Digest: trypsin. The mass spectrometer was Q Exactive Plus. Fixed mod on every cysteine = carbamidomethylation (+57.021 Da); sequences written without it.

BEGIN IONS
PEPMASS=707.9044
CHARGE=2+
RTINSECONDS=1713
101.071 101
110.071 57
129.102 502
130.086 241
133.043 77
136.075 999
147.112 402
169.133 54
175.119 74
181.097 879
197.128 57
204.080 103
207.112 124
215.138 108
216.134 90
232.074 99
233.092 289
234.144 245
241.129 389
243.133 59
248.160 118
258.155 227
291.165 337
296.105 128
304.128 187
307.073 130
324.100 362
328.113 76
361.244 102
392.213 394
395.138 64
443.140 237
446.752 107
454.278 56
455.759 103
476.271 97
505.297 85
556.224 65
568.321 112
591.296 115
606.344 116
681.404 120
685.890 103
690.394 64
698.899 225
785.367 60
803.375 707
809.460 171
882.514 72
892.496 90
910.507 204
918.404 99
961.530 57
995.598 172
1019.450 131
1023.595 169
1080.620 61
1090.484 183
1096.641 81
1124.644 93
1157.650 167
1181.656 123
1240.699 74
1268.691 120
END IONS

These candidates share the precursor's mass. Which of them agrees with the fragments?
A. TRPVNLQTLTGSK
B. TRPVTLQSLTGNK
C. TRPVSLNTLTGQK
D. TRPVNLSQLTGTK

Select A (TRPVNLQTLTGSK). Matching the b and y ions to the spectrum gives 19 for A, 6 for B, 6 for C and 10 for D.

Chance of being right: 0.99
Identified fragments:
129.102 y1-H2O
147.112 y1
392.213 y4
241.129 b2-NH3
291.165 y3
234.144 y2
130.086 y1-NH3
258.155 b2
698.899 precursor-H2O++
910.507 b8
995.598 a9
809.460 b7
1023.595 b9
1157.650 y11
1181.656 b11
681.404 b6
1268.691 b12
606.344 y6
568.321 b5
446.752 b8-H2O++
455.759 b8++
101.071 immonium Q
1124.644 b10
216.134 y2-H2O
892.496 b8-H2O
505.297 y5
1096.641 a10
1240.699 a12
882.514 a8
961.530 y9
454.278 b4
Probably co-isolated: YCATDPDDDLTK (2+, m/z 707.30): y2 248.160, b2 324.100, y3 361.244, b3 395.138, y4 476.271, y5 591.296, y7 803.375, y8 918.404, y9 1019.450, y10 1090.484